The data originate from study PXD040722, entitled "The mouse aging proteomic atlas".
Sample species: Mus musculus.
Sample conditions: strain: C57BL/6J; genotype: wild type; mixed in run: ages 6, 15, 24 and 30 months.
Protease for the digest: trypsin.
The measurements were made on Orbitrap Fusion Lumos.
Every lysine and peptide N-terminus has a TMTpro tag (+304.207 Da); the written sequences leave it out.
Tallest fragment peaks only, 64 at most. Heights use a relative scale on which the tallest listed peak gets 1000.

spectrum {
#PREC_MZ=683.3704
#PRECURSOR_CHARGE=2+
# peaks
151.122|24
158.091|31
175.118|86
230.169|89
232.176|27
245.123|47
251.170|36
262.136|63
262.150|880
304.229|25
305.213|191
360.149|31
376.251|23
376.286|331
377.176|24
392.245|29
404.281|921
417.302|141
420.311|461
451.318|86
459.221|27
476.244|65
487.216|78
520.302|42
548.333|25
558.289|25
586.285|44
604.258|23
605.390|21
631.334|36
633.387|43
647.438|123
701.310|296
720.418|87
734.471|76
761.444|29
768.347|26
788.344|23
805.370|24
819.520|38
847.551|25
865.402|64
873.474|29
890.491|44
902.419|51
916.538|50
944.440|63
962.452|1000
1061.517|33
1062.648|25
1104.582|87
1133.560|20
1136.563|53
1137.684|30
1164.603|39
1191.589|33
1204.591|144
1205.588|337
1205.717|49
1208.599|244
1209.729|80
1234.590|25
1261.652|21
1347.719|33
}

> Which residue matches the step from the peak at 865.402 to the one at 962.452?
Difference 97.050, in line with proline (P) (residue mass 97.053).

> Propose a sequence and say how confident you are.
VPPYEVDSR
Confidence in the match: firm

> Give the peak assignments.
* 175.118 = y1
* 262.150 = y2
* 377.176 = y3
* 476.244 = y4
* 768.347 = y6
* 865.402 = y7
* 962.452 = y8
* 404.281 = b1
* 761.444 = b4
* 890.491 = b5
* 1104.582 = b7
* 158.091 = y1-NH3
* 245.123 = y2-NH3
* 360.149 = y3-NH3
* 459.221 = y4-NH3
* 944.440 = y8-H2O
* 376.286 = a1
* 487.216 = int(PPYE)
* 586.285 = int(PPYEV)
* 604.258 = int(PYEVD)
* 701.310 = int(PPYEVD)
* 305.213 = tag ion

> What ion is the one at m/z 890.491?
The peak at m/z 890.491 comes from b5, that is, the first 5 residues (VPPYE), charge 1+.

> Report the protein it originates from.
Basal cell adhesion molecule (Bcam, Q9R069), residues 92 to 100.

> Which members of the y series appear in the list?
y1, y2, y3, y4, y6, y7 and y8.